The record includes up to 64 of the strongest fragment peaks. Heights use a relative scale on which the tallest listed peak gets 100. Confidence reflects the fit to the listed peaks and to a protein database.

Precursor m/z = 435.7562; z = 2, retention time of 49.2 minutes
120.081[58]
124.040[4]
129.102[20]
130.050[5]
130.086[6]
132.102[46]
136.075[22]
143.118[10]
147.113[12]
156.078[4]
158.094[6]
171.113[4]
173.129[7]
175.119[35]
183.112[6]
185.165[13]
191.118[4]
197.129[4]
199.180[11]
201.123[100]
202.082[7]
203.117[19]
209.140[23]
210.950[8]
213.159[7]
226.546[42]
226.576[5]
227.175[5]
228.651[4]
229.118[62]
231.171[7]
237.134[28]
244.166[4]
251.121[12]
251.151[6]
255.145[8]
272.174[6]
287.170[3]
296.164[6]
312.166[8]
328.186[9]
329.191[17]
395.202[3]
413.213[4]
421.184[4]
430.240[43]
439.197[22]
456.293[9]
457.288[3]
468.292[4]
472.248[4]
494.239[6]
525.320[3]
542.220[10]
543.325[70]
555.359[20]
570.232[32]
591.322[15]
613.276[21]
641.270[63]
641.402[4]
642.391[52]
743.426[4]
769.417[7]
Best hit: DLVLTGPR, secure
Modified residues: none
Theoretical neutral mass: 869.4971 Da
Mass error: +0.9 ppm
Matched intensity: 39%
Taxon: Fervidobacterium changbaicum
Neutral mass: 869.498 Da
Annotation:
  158.094 y1-NH3
  175.119 y1
  201.123 a2
  229.118 b2
  255.145 y2-NH3
  272.174 y2
  312.166 y3-NH3
  328.186 b3
  329.191 y3
  413.213 y4-NH3
  430.240 y4
  543.325 y5
  642.391 y6

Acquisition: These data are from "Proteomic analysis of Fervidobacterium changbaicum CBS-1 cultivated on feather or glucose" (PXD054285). Organism(s): Fervidobacterium changbaicum. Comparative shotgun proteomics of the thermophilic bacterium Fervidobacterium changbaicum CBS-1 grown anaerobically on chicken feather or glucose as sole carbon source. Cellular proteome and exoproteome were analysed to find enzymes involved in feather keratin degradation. Proteins were proteolysed with trypsin. Spectra from Orbitrap Exploris 480.